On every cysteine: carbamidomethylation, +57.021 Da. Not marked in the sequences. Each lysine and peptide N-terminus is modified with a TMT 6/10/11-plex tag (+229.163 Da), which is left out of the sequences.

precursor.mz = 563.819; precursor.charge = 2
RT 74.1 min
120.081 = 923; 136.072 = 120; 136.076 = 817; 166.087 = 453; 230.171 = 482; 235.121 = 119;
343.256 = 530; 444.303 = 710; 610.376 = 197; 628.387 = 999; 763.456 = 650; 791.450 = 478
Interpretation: ITPSYVAF
Certainty: 99%
Modified residues: only the fixed ones; Molecular formula: C52[13C]4H84N9[15N]O14; Intensity explained: 96%; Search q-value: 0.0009; Source protein: Endoplasmic reticulum chaperone BIP (hspa5, Q7SZD3); Protein positions: 59-66; Taxon: Danio rerio; Precursor neutral mass: 1125.623 Da; Order not shown by the fragments: P3-S4, V6-A7
Peak identities:
ion	m/z
y1	166.087
b1	343.256
b2	444.303
b4	628.387
b5	791.450
b4-H2O	610.376
a5	763.456
F immonium	120.081
Y immonium	136.076
cleaved tag	230.171

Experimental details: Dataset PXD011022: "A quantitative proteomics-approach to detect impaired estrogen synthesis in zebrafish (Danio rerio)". The sample was prepared from Danio rerio. Recorded for this sample: material: liver; time: 21 days exposure. Protease for the digest: trypsin. Measurements were performed with Q Exactive as the instrument.